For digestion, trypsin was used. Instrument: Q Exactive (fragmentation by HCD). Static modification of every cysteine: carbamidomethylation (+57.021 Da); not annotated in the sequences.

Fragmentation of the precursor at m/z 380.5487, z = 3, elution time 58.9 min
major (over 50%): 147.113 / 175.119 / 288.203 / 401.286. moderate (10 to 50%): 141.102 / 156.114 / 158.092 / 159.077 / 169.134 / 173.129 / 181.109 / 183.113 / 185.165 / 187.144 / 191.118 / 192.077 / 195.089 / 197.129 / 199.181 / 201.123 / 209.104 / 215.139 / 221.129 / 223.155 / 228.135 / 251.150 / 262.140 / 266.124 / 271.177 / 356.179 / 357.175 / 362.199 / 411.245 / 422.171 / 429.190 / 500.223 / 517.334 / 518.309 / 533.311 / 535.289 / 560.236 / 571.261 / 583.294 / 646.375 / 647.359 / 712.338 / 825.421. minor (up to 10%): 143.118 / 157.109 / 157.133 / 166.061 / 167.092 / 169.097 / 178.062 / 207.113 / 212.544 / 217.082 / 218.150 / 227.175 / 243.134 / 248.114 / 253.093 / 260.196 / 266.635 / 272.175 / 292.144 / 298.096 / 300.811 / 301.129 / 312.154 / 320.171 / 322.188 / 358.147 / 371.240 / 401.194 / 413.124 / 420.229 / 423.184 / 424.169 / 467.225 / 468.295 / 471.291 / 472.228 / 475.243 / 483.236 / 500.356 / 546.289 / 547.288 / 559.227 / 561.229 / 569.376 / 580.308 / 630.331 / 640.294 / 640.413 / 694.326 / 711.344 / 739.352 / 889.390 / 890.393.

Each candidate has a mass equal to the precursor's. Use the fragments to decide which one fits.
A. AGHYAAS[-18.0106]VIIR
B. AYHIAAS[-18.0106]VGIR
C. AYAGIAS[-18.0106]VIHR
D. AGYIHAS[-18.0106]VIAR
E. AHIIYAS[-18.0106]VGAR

Option A. Count of matched b and y ions: 11 for A, 3 for B, 2 for C, 1 for D and 3 for E.

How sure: fairly confident
Interpreted peaks:
y2+: 288.203
y3+: 401.286
y1+: 175.119
b3+: 266.124
b5+: 500.223
y1-NH3+: 158.092
y2-NH3+: 271.177
b4+: 429.190
b6+: 571.261
y5+: 569.376
a4+: 401.194
a5+: 472.228
y4+: 500.356
b3-H2O+: 248.114
b8+: 739.352
y1-H2O+: 157.109
y6+: 640.413